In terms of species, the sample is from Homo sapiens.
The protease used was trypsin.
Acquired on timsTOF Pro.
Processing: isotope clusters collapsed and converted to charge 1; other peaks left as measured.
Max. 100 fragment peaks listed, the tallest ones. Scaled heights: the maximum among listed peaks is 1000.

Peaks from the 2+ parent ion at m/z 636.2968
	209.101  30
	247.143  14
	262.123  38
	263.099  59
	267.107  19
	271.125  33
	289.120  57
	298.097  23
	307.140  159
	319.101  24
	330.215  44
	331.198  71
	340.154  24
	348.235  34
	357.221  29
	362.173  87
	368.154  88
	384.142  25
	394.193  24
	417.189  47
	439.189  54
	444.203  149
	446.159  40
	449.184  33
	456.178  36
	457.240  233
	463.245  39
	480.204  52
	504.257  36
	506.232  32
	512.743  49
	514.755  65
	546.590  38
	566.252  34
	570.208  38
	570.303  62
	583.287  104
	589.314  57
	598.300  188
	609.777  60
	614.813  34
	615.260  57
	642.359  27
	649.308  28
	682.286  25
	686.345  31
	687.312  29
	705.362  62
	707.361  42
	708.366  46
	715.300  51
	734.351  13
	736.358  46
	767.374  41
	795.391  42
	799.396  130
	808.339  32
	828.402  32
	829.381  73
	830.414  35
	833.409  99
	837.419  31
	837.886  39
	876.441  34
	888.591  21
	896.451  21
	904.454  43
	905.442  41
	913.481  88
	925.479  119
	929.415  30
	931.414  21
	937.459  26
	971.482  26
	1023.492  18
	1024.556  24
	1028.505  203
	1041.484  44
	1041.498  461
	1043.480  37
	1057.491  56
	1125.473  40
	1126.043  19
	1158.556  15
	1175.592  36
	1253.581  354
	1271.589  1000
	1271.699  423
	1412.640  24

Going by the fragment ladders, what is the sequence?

At charge 2+, a precursor m/z of 636.2968 gives a neutral mass of 1270.579 Da.

y series (read from the C-terminus; start 19.018, water plus a proton):
y2 307.140: +288.122 = possibly C(+57.02) + K (order not shown)
y3 444.203: +137.063 = H
y? 833.409: +389.206 = residues left unassigned
y? 1041.498: +208.089 = possibly A + H (order not shown)
The whole peptide (MH+) lies 230.09 above the last y ion, matching possibly E + T (order not shown)

Stepping through the b ions from the N-terminus, beginning from a proton (1.007):
b? 368.154: +367.147 = residues left unassigned
b? 439.189: +71.035 = A
b? 715.300: +276.111 = possibly E + F (order not shown)
b? 828.402: +113.102 = L/I
b? 1125.473: +297.071 = possibly C(+57.02) + H (order not shown)
From the final b ion to the whole peptide (MH+ minus water): 128.10 = K

b 368.154 plus y 1041.498 differs from the neutral mass plus two protons by 137.06 = H
b 1125.473 plus y 307.140 differs from the neutral mass plus two protons by 160.02 = C(+57.02)

Combined: {230.09}HA{276.111}LHC[Carbamidomethyl]K. These steps give only the mass of each gap. Leu and Ile weigh the same, so both are written L.

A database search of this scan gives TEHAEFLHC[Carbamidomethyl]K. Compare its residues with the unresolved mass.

Gap 230.09 -> TE (230.090)
Gap 276.111 -> EF (276.111)
Its calculated mass is 1270.576 Da, and the precursor gives 1270.579.

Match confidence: confident
Explained peaks:
m/z 307.140: y2
m/z 368.154: b3
m/z 439.189: b4
m/z 444.203: y3
m/z 512.743: y8-NH3^2
m/z 715.300: b6
m/z 828.402: b7
m/z 833.409: y6
m/z 1023.492: y8-H2O
m/z 1041.498: y8
m/z 1125.473: b9